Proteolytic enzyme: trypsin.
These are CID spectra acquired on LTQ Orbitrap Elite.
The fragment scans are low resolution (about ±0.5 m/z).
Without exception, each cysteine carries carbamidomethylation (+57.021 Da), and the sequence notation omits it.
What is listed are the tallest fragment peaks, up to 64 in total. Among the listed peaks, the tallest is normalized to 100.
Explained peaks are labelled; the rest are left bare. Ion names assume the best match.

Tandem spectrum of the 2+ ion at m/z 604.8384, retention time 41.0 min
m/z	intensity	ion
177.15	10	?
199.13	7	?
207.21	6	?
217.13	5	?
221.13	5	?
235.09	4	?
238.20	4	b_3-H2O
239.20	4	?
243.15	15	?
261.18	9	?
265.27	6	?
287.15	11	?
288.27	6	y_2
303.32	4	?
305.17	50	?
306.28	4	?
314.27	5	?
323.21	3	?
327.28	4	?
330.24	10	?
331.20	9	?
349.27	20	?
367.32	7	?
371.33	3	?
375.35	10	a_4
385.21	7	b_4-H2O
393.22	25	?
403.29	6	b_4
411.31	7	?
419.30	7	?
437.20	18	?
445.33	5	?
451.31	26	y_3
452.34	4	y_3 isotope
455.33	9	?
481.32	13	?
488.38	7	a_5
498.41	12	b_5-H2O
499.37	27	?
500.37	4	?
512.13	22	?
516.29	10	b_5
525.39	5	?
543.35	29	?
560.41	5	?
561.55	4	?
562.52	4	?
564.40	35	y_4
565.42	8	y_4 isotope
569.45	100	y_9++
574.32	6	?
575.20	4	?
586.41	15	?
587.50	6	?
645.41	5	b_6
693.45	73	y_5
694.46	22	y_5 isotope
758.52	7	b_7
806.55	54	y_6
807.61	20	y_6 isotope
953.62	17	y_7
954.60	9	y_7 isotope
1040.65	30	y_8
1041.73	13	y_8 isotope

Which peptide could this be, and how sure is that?
APSFLELYIR (prob. 0.99)

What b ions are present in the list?
b4, b5, b6 and b7.

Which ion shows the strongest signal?
For m/z 569.45, the assignment is y_9++: the last 9 residues (PSFLELYIR), charge 2+.